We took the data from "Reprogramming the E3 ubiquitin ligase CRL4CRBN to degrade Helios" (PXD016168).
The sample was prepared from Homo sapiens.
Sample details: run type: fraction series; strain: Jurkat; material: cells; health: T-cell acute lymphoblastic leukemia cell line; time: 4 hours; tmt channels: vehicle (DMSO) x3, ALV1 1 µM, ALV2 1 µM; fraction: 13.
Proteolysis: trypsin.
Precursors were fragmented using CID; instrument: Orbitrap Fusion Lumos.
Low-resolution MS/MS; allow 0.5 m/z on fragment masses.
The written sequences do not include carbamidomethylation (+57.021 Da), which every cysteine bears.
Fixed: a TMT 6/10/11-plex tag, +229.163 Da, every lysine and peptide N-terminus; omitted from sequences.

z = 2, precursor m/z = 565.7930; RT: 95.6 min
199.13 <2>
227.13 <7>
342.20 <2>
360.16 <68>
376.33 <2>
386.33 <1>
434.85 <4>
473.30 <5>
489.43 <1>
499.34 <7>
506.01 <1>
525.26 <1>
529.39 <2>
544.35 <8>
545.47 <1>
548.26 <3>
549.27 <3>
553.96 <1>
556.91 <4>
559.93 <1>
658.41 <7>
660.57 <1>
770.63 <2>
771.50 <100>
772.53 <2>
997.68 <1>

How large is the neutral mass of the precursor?
Subtract 1.00728 from the m/z and multiply the result by 2: 1129.571 Da.

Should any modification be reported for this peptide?
No reportable modification.

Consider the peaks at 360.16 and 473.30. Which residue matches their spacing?
The peaks are 113.14 apart, matching leucine or isoleucine (L/I) with residue mass 113.08.

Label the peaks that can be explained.
m/z 360.16: y3
m/z 473.30: y4
m/z 529.39: b3
m/z 658.41: b4
m/z 771.50: b5
m/z 997.68: b7
m/z 556.91: precursor-H2O 2+

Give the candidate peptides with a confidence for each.
EGLELPED
Posterior probability: 99%

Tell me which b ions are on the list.
b3, b4, b5 and b7.

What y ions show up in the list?
y3 and y4.

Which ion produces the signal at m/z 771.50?
mz=771.50; ion=b5; description=the first 5 residues (EGLEL), charge 1+

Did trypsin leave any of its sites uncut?
Missed cleavages: none.